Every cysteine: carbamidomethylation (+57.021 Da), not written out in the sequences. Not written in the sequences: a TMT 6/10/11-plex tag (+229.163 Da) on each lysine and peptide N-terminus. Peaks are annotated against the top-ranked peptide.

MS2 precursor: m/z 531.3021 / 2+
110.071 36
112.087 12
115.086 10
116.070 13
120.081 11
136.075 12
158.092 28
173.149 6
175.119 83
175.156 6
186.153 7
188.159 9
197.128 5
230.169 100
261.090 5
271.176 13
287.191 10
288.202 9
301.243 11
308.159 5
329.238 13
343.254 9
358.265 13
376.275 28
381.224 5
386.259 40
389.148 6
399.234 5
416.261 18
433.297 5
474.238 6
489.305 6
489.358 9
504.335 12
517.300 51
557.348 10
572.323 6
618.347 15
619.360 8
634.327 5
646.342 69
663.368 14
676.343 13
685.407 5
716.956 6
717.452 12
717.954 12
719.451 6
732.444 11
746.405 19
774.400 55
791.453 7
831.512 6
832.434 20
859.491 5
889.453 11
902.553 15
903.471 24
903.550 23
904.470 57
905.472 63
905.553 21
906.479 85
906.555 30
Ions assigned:
| m/z | ion |
|---|---|
| 175.119 | y(1) |
| 288.202 | y(2) |
| 416.261 | y(3) |
| 676.343 | y(5) |
| 287.191 | b(1) |
| 386.259 | b(2) |
| 517.300 | b(3) |
| 646.342 | b(4) |
| 774.400 | b(5) |
| 158.092 | y(1)-17 |
| 271.176 | y(2)-17 |
| 399.234 | y(3)-17 |
| 358.265 | a(2) |
| 489.305 | a(3) |
| 618.347 | a(4) |
| 746.405 | a(5) |
| 389.148 | int(MEQ) |
| 112.087 | R-17 immonium |
| 230.169 | cleaved tag |
Sequence: GVMEQLR
Probability correct: 0.99
PTMs: only the fixed ones
Monoisotopic mass: 1060.5902 Da
Precursor mass error: -0.5 ppm
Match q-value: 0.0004
Species: Mus musculus
Measured neutral mass: 1060.590 Da

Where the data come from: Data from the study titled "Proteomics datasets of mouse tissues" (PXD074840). Source species: Mus musculus. Sample details: strain: C57BL/6N; sex: male and female mixed in TMT set. Digestion was done with trypsin. Instrument: Orbitrap Exploris 240 (fragmentation by HCD).